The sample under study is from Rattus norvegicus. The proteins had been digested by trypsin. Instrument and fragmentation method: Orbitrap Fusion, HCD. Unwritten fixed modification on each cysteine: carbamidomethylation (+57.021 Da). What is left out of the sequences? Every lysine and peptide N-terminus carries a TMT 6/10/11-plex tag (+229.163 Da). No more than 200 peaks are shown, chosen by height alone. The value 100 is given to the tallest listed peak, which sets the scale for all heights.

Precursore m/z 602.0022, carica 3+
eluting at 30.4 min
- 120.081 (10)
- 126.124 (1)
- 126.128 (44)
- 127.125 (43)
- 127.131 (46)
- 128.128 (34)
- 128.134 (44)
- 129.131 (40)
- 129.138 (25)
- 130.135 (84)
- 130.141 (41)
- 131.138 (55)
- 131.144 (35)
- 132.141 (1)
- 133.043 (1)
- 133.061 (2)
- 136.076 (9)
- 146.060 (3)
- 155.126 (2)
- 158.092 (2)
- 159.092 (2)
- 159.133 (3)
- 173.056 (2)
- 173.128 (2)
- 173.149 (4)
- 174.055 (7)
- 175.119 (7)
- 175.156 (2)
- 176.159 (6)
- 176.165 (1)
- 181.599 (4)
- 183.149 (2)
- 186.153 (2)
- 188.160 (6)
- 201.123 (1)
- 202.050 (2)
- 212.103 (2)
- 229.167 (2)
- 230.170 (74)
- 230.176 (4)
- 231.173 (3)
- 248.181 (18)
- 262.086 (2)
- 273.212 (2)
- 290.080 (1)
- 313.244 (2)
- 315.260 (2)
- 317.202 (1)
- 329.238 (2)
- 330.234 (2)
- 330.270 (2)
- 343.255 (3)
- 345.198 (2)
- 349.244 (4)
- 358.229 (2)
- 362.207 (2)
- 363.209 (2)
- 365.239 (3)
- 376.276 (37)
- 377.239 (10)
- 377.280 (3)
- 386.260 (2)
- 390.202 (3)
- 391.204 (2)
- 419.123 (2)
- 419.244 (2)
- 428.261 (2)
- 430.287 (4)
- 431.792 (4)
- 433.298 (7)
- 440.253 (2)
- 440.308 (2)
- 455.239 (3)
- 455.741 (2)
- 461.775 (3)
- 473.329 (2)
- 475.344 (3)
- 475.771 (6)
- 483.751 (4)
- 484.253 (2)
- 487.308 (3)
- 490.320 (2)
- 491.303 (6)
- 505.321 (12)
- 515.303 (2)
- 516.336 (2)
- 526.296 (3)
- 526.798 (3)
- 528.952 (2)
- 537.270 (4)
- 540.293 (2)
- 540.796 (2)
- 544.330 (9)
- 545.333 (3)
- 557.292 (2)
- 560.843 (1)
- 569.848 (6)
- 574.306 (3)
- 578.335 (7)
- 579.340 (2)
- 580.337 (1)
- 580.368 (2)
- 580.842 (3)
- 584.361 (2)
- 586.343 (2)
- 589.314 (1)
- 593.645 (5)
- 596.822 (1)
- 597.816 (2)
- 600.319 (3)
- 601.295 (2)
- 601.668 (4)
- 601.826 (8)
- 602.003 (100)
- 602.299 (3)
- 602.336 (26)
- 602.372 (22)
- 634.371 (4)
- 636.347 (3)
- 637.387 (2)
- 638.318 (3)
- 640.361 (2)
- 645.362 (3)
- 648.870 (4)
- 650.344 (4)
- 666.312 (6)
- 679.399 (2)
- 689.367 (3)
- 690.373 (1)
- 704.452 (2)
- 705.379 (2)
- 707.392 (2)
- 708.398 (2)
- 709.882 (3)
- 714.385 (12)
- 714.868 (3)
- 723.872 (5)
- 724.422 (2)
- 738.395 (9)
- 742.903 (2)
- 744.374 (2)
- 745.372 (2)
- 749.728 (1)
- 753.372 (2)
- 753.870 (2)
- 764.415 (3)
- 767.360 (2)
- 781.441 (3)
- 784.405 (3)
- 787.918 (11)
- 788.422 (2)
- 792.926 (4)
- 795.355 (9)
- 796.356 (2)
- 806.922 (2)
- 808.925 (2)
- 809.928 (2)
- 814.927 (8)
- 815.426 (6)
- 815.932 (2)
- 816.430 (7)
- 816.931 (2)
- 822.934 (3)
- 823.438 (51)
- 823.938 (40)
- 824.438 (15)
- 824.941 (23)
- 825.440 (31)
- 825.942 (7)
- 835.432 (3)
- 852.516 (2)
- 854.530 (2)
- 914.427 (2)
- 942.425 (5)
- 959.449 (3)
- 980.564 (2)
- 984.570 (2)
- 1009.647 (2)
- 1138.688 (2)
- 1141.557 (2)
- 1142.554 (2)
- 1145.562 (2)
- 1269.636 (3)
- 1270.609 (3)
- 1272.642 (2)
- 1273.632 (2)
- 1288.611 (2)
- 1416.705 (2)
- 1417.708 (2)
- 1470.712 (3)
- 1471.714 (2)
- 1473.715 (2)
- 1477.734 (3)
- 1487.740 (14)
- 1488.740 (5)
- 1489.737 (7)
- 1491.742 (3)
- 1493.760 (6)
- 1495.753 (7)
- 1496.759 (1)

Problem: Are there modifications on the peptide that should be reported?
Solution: The answer is no.

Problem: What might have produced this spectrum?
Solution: FCEEFKEK
Conf.: confident
Also possible: none

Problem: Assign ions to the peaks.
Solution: 602.00 (precursor^3); 130.14 (reporter ion); 230.17 (tag ion); 131.14 (reporter ion); 127.13 (reporter ion); 126.13 (reporter ion); 128.13 (reporter ion); 127.13 (reporter ion); 130.14 (reporter ion); 129.13 (reporter ion); 376.28 (y1); 131.14 (reporter ion); 128.13 (reporter ion); 602.34 (precursor^3 iso1); 129.14 (reporter ion); 714.39 (y7^2); 505.32 (y2); 120.08 (immonium F); 377.24 (b1); 795.36 (b4); 666.31 (b3); 569.85 (y5^2); 942.43 (b5); 349.24 (a1); 537.27 (b2); 634.37 (y6^2); 650.34 (b6^2); 431.79 (y3^2); 231.17 (tag ion iso1); 377.28 (y1 iso1); 714.87 (b7^2); 487.31 (y2-H2O); 638.32 (a3); 1009.65 (y4); 914.43 (a5); 767.36 (a4); 705.38 (y7-H2O^2); 796.36 (b4 iso1); 419.12 (CEE internal); 1138.69 (y5); 132.14 (reporter ion iso1); 560.84 (y5-H2O^2); 126.12 (reporter ion); 133.04 (immonium C(cam))

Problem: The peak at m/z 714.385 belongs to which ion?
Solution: Ion: y7^2. m/z: 714.385. Corresponds to the last 7 residues (CEEFKEK), charge 2+.

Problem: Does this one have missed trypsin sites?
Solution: It contains 1, located after K6.

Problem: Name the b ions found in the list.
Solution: b1, b2, b3, b4, b5, b6 and b7.

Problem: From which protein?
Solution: Exportin-5 (Xpo5, A0A8I6AKL8), residues 36 to 43; it is shared, with other genes numbering 1.